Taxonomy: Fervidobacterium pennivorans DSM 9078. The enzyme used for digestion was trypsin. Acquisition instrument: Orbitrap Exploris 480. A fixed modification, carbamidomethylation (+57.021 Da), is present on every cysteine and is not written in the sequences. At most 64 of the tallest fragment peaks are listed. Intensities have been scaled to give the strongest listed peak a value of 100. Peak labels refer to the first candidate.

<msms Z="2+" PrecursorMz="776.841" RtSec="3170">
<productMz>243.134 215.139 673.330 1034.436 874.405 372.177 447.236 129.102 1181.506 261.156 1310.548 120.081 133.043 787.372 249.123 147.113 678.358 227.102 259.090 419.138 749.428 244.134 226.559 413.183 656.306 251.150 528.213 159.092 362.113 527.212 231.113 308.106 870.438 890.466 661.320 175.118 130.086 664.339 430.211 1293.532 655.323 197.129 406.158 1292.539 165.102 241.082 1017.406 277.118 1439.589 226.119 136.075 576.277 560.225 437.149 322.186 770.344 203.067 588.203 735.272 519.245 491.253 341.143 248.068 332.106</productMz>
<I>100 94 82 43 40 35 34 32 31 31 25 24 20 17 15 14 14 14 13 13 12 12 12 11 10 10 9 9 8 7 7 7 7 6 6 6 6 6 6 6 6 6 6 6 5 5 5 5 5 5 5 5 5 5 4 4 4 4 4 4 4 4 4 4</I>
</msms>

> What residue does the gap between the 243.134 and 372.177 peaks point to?
The interval measures 129.043 and matches glutamate (E), residue mass 129.043.

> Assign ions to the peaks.
Imm-F at 120.081, y1-H2O at 129.102, y1-NH3 at 130.086, Imm-C(cam) at 133.043, y1 at 147.113, Imm-W at 159.092, a2 at 215.139, PE internal at 227.102, b2 at 243.134, CS internal at 248.068, EF-CO internal at 249.123, y2 at 261.156, EF internal at 277.118, FC internal at 308.106, NPE internal at 341.143, CSN internal at 362.113, b3 at 372.177, EEF internal at 406.158, PEW internal at 413.183, EFC-H2O internal at 419.138, y3-NH3 at 430.211, EFC internal at 437.149, y3 at 447.236, a4 at 491.253, b4 at 519.245, y4 at 576.277, y5-H2O at 655.323, y5-NH3 at 656.306, y5 at 673.330, y6-NH3 at 770.344, y6 at 787.372, y7 at 874.405, y8-NH3 at 1017.406, y8 at 1034.436, y9 at 1181.506, y10-NH3 at 1293.532, y10 at 1310.548, y11 at 1439.589

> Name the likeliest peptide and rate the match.
LEEFCSNPEWNK (prob. 0.99)

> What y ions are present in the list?
y1, y2, y3, y4, y5, y6, y7, y8, y9, y10 and y11.

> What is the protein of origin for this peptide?
Protein translocase subunit SecA (secA, H9UDU6), residues 688 to 699.

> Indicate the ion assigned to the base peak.
The ion b2 gives the peak at m/z 243.134; it corresponds to the first 2 residues (LE), charge 1+.